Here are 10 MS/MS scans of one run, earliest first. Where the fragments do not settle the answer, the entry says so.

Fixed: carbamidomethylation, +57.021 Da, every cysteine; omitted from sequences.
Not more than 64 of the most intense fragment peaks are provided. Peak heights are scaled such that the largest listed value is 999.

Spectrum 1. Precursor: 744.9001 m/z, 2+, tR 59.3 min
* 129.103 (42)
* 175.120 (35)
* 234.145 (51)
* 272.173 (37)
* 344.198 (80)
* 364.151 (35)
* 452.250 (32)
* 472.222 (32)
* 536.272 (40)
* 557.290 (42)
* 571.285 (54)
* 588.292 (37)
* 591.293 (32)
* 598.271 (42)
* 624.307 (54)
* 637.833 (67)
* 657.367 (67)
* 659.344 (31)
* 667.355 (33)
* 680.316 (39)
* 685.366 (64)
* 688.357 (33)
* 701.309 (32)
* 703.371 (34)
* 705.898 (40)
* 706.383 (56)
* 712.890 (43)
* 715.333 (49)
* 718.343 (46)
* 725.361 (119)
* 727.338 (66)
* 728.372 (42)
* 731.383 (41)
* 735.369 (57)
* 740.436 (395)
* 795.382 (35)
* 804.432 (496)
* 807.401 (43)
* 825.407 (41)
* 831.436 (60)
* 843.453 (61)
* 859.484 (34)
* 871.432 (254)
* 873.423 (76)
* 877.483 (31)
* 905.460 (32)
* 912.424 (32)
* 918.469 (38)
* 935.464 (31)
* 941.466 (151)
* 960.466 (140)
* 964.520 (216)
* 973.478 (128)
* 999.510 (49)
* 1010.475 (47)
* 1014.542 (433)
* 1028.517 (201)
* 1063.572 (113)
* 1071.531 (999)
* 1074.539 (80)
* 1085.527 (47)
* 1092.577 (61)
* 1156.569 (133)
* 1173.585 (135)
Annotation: 234.145 = y2 +SK | 804.432 = y8 | 1028.517 = y10 +SH | 637.833 = y12(2+) +FV | 688.357 = y13(2+) +T | 685.366 = b6 | 1085.527 = b10 | 1156.569 = b11 +A | 129.103 = y1-H2O | 964.520 = y10-CH4SO | 344.198 = b3-H2O | 667.355 = b6-H2O | 1092.577 = b11-CH4SO
Hits: {"ITFVSHPGVM[+15.9949]AVSK": 0.99}
Modifications: oxidation on M10
Formula: C67H109N17O19S
Precursor error: +3.4 ppm
Intensity explained: 25%
Observed mass: 1487.786 Da

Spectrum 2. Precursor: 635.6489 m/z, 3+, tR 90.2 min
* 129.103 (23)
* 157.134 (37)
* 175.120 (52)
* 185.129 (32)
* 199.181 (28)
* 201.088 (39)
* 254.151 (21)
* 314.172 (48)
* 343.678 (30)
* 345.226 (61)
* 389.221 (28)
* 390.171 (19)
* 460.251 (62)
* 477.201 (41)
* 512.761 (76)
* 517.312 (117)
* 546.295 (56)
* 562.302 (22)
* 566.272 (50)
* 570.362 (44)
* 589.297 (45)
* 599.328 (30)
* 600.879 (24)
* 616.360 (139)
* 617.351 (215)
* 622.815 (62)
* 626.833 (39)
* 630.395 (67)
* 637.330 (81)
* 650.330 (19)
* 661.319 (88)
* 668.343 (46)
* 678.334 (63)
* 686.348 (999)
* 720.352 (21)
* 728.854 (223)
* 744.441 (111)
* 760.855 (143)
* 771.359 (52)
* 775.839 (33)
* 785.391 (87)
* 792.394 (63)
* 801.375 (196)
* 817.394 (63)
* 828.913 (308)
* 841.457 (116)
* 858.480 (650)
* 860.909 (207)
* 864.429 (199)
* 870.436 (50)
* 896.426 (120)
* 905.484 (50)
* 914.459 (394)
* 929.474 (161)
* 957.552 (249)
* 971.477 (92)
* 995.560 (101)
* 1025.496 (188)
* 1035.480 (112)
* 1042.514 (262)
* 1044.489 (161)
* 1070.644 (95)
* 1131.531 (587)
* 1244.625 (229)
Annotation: 175.120 = y1 +R | 345.226 = y3 +AV | 460.251 = y4 +D | 589.297 = y5 +E | 686.348 = y6 +P | 343.678 = y6(2+) | 801.375 = y7 +D | 929.474 = y8 +K | 1044.489 = y9 +D | 1131.531 = y10 +S | 566.272 = y10(2+) | 1244.625 = y11 +L | 622.815 = y11(2+) | 760.855 = y13(2+) +M[+15.9949]E | 817.394 = y14(2+) +L | 860.909 = y15(2+) +S | 896.426 = y16(2+) +A | 185.129 = b2 +LA | 661.319 = b6 | 668.343 = y6-H2O | 678.334 = y12-H2O(2+) | 728.854 = y13-CH4SO(2+) | 785.391 = y14-CH4SO(2+) | 828.913 = y15-CH4SO(2+) | 864.429 = y16-CH4SO(2+) | 254.151 = b3-H2O | 157.134 = a2 | 390.171 = int(LM[+15.9949]E) | 477.201 = int(SLM[+15.9949]E)
Hits: {"LASLM[+15.9949]ELSDKDPEDAVR": 0.99}
Modifications: oxidation on M5
Formula: C79H133N21O31S
Precursor error: +2.7 ppm
Intensity explained: 54%
Observed mass: 1903.925 Da
Looks chimeric with: AELVNNLGTIAR, charge 2, m/z 635.86; its peaks: 201.088 = b2 | 314.172 = b3 | 517.312 = y5 | 630.395 = y6 | 744.441 = y7 | 858.480 = y8 | 957.552 = y9

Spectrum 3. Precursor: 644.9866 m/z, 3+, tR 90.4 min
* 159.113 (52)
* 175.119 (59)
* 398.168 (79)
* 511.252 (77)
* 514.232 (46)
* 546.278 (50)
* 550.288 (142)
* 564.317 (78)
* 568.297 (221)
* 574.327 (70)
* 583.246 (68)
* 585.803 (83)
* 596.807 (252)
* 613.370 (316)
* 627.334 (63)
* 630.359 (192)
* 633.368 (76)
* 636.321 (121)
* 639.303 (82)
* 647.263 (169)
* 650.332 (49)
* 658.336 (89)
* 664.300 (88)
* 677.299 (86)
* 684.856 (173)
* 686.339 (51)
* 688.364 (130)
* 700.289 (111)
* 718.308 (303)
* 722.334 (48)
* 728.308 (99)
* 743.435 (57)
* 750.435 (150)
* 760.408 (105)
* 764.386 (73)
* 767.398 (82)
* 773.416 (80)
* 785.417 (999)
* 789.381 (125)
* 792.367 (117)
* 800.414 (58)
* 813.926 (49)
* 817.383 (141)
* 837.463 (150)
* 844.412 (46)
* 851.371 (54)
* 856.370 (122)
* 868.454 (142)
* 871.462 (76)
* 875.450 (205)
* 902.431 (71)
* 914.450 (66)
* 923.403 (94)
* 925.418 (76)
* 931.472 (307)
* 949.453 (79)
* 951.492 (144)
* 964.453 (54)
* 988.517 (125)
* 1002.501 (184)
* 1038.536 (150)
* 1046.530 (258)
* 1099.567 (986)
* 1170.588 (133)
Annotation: 574.327 = y5 | 688.364 = y6 +N | 785.417 = y7 +P | 902.431 = b9 | 767.398 = y7-H2O | 868.454 = y8-CH4SO | 914.450 = y8-H2O | 686.339 = y13-H2O(2+) | 817.383 = y15-H2O(2+) | 639.303 = prec-NH3(3+)
Hits: {"IAPDFTADAVM[+15.9949]PNGEIQK": 0.60}
Observed mass: 1931.938 Da

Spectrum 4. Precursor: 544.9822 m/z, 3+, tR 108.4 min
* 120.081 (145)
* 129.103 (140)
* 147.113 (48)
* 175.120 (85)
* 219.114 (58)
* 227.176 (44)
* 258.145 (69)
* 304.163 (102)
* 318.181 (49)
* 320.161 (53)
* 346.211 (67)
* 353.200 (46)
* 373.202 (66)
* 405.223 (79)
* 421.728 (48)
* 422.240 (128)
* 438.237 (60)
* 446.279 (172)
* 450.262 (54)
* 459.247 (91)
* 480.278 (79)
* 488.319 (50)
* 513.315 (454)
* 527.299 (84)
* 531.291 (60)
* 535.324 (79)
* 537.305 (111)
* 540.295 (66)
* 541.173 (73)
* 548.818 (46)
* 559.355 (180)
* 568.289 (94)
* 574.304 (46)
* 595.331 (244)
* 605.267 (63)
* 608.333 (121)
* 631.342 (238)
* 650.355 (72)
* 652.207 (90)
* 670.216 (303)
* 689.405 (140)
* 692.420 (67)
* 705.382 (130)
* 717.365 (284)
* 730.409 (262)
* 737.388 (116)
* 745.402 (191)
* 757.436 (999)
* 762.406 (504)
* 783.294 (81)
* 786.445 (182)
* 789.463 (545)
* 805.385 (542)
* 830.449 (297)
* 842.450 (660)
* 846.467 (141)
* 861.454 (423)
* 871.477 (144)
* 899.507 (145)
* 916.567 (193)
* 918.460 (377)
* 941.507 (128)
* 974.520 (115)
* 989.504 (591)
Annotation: 147.113 = y1 +K | 438.237 = y3 +YQ | 537.305 = y4 +V | 608.333 = y5 +A | 745.402 = y6 +H | 373.202 = y6(2+) | 842.450 = y7 +P | 421.728 = y7(2+) | 941.507 = y8 +V | 446.279 = b4 | 692.420 = b6 +VF | 548.818 = b10(2+) | 129.103 = y1-H2O | 258.145 = y2-NH3 | 540.295 = b10-NH3(2+) | 120.081 = immonium F
Hits: {"KAFVVFVPHAVYQK": 0.99}
Modifications: none
Formula: C81H121N19O17
Precursor error: +3.7 ppm
Intensity explained: 19%
Observed mass: 1631.925 Da

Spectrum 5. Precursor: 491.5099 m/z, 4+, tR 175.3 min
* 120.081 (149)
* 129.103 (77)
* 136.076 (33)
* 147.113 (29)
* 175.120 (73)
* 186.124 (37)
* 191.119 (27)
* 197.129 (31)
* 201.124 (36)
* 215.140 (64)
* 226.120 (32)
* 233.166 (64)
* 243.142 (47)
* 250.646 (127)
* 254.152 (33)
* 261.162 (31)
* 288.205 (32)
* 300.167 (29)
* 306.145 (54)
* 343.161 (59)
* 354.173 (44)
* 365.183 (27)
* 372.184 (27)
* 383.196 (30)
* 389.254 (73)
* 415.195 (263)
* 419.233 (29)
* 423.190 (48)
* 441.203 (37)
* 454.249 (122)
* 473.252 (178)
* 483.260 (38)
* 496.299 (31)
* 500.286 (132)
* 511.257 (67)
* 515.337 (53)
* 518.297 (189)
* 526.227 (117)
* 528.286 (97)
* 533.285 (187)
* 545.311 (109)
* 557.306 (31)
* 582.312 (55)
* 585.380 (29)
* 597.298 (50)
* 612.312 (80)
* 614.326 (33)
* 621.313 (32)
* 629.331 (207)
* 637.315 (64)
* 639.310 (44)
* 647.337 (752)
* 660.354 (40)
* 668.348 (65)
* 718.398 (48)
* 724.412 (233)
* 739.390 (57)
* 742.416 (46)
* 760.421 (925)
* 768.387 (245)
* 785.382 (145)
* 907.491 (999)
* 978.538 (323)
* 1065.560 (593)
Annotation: 147.113 = y1 +K | 389.254 = y3 +NK | 518.297 = y4 +E | 647.337 = y5 +E | 760.421 = y6 +L | 907.491 = y7 +F | 454.249 = y7(2+) | 978.538 = y8 +A | 1065.560 = y9 +S | 533.285 = y9(2+) | 186.124 = b2 +GK | 300.167 = b3 +N | 415.195 = b4 +D | 528.286 = b5 +L | 785.382 = b7 +QE | 129.103 = y1-H2O | 500.286 = y4-H2O | 250.646 = y4-H2O(2+) | 629.331 = y5-H2O | 742.416 = y6-H2O | 511.257 = b5-NH3 | 639.310 = b6-NH3 | 201.124 = int(LS) | 233.166 = int(FL-CO) | 261.162 = int(FL) | 306.145 = int(SAF) | 343.161 = int(NDL) | 419.233 = int(LSAF) | 120.081 = immonium F
Hits: {"GKNDLQELSAFLEENKK": 0.99}
Modifications: none
Formula: C85H139N23O30
Precursor error: +2.4 ppm
Intensity explained: 73%
Observed mass: 1962.010 Da

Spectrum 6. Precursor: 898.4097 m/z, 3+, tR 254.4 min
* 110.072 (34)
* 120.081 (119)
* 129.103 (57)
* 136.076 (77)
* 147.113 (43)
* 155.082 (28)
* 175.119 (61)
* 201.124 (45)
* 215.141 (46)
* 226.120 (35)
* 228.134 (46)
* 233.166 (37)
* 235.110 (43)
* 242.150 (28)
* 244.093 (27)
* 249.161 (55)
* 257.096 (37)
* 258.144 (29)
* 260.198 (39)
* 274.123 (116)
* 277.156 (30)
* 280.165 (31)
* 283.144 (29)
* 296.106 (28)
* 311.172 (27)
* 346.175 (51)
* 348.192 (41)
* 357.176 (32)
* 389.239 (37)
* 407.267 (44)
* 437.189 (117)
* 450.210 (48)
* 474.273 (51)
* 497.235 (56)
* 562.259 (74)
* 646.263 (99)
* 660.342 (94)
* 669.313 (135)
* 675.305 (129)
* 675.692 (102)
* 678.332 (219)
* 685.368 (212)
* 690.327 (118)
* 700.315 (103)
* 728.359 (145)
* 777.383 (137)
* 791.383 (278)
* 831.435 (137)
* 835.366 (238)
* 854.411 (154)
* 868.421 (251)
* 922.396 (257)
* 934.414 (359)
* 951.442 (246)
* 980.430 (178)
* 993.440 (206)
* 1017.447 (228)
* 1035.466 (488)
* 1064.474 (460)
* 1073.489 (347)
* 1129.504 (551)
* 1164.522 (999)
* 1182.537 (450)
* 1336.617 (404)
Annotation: 147.113 = y1 +K | 260.198 = y2 +L | 407.267 = y3 +F | 868.421 = y7 | 934.414 = b7 | 1035.466 = b8 +T | 1182.537 = b9 +F | 1336.617 = b11 +PG | 129.103 = y1-H2O | 1017.447 = b8-H2O | 1164.522 = b9-H2O | 233.166 = a2 | 346.175 = int(TFP) | 497.235 = int(PGVQD) | 110.072 = immonium H | 120.081 = immonium F
Hits: {"LFEFMHETFPGVQDM[+15.9949]ACETFLK": 0.90}
Modifications: oxidation on M15
Formula: C122H177N27O36S3
Precursor error: +2.3 ppm
Intensity explained: 39%
Observed mass: 2692.207 Da

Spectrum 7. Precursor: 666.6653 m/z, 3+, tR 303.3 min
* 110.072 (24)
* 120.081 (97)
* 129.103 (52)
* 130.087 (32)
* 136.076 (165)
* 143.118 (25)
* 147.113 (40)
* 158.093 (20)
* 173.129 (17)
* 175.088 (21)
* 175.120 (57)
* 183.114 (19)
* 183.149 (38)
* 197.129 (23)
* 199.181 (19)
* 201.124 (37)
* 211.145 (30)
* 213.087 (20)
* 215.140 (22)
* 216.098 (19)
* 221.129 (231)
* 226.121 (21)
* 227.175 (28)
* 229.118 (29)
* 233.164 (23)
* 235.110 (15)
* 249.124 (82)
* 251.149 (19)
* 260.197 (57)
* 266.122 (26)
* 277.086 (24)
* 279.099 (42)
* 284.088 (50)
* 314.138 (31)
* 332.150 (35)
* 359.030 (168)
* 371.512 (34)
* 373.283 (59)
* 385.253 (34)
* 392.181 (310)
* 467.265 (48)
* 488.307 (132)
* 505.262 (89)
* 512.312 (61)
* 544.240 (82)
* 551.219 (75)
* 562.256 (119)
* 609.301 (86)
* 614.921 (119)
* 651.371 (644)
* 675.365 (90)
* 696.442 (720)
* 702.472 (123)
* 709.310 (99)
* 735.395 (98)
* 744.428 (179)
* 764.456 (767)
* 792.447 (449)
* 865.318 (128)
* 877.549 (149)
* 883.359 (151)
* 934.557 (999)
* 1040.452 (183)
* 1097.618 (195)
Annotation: 147.113 = y1 +K | 260.197 = y2 +L | 373.283 = y3 +L | 488.307 = y4 +D | 651.371 = y5 +Y | 764.456 = y6 +L | 877.549 = y7 +L | 934.557 = y8 +G | 1097.618 = y9 +Y | 249.124 = b2 +TF | 129.103 = y1-H2O | 130.087 = y1-NH3 | 562.256 = b5-H2O | 883.359 = b8-H2O | 221.129 = a2 | 199.181 = int(LL-CO) | 201.124 = int(DL-CO) | 227.175 = int(LL) | 229.118 = int(DL) | 277.086 = int(EM[+15.9949]) | 279.099 = int(YD) | 392.181 = int(LYD) | 120.081 = immonium F | 136.076 = immonium Y
Hits: {"TFTTEM[+15.9949]SSYGLLYDLLK": 0.99}
Modifications: oxidation on M6
Formula: C91H140N18O30S
Precursor error: +1.9 ppm
Intensity explained: 57%
Observed mass: 1996.974 Da

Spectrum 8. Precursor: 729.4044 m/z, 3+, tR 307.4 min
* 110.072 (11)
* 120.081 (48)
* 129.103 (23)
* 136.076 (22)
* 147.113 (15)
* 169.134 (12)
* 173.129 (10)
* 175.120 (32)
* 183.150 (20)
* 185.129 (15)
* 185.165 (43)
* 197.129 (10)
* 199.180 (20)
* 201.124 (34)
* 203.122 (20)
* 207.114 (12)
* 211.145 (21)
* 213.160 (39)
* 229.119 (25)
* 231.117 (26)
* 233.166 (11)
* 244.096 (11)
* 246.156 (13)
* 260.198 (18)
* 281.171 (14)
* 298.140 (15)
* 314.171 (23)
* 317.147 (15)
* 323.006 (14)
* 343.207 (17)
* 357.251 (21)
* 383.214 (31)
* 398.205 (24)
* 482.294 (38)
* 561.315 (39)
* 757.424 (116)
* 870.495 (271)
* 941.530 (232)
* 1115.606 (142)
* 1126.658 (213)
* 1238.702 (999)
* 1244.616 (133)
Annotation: 175.120 = y1 +R | 246.156 = y2 +A | 383.214 = y3 +H | 757.424 = y6 +QFV | 870.495 = y7 +L | 941.530 = y8 +A | 1238.702 = y11 +PSI | 213.160 = b2 +IV | 185.165 = a2 | 173.129 = int(LS-CO) | 185.129 = int(IA) | 201.124 = int(LS) | 229.119 = int(DL) | 314.171 = int(VVD) | 482.294 = int(PSIAL) | 110.072 = immonium H | 120.081 = immonium F
Hits: {"IVVDLSSFSPSIALQFVHAR": 0.90}
Modifications: none
Formula: C101H160N26O28
Precursor error: +0.8 ppm
Intensity explained: 69%
Observed mass: 2185.191 Da

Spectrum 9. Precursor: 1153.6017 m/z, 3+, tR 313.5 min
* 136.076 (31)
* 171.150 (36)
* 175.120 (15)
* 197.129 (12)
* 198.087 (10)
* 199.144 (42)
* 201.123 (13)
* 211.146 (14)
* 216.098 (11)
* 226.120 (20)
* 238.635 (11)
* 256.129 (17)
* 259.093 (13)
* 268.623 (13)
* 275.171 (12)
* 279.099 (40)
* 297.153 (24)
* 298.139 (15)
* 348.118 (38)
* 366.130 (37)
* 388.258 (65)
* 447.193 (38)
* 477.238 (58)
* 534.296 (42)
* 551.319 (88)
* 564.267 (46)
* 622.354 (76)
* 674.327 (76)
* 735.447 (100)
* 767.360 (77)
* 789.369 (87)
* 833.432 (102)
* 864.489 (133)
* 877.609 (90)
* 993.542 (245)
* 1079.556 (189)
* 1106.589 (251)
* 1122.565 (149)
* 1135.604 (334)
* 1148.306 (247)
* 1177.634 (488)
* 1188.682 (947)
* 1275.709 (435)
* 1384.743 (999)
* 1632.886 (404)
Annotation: 275.171 = y3 +GAK | 388.258 = y4 +L | 551.319 = y5 +Y | 622.354 = y6 +A | 735.447 = y7 +L | 864.489 = y8 +E | 993.542 = y9 +E | 1106.589 = y10 +I | 1177.634 = y11 +A | 1632.886 = y16 | 1122.565 = y22(2+) | 199.144 = b2 +VV | 477.238 = b4 +YD | 564.267 = b5 +S | 789.369 = b7 +QP | 201.123 = y2-NH3 | 534.296 = y5-NH3 | 674.327 = b6-H2O | 171.150 = a2 | 256.129 = int(PGT) | 348.118 = int(YDS-H2O) | 366.130 = int(YDS) | 136.076 = immonium Y
Hits: {"VVYDSQPITVISHGIGCPGTSIAIEELAYLGAK": 0.90}
Modifications: only the fixed ones
Formula: C155H248N38O49S
Precursor error: +0.9 ppm
Intensity explained: 41%
Observed mass: 3457.783 Da

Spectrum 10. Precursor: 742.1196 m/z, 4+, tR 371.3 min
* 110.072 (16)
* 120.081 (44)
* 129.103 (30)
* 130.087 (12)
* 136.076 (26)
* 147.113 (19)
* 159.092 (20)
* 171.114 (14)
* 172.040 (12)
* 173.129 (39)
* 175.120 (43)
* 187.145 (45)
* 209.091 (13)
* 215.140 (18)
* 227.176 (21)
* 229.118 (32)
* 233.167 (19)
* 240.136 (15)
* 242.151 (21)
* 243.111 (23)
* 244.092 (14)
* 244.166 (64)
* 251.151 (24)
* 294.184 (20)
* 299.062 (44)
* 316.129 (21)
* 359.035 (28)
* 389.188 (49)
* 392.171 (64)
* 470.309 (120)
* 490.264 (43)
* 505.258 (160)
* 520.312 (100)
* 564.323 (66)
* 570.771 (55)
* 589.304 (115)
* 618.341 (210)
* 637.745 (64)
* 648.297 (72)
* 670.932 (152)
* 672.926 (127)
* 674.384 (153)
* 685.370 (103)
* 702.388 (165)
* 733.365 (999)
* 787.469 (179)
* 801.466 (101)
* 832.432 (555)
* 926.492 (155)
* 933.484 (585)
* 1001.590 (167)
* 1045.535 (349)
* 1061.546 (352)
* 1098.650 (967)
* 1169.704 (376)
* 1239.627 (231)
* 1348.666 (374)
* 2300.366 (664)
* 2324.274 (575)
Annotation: 175.120 = y1 +R | 392.171 = y3 +CG | 505.258 = y4 +L | 618.341 = y5 +I | 733.365 = y6 +D | 832.432 = y7 +V | 933.484 = y8 +T | 1061.546 = y9 +Q | 1348.666 = y12 +DTA | 589.304 = b5 | 702.388 = b6 +I | 173.129 = a2 | 227.176 = int(II) | 229.118 = int(VE) | 242.151 = int(LQ) | 389.188 = int(M[+15.9949]LQ)
Hits: {"SLM[+15.9949]LQIIETVESGAEDTAQTVDILCGR": 0.90}
Modifications: oxidation on M3
Formula: C123H209N33O47S2
Precursor error: +2.5 ppm
Intensity explained: 41%
Observed mass: 2964.449 Da

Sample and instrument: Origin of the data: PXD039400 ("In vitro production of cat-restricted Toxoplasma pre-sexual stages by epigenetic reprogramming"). Species listed for the study: Homo sapiens and Toxoplasma gondii RH. Sample details: strain: RH AP2XII-1 mAID / AP2XI-2 mAID; material: infected human foreskin fibroblast cells; genotype: AP2XII-1 and AP2XI-2 conditional double knockdown (auxin-inducible degron); treatment: indole-3-acetic acid (AP2 depletion); time: 48 h; medium: DMEM with 10% fetal bovine serum. Enzyme used for proteolysis: trypsin. For these measurements the instrument was Q Exactive HF.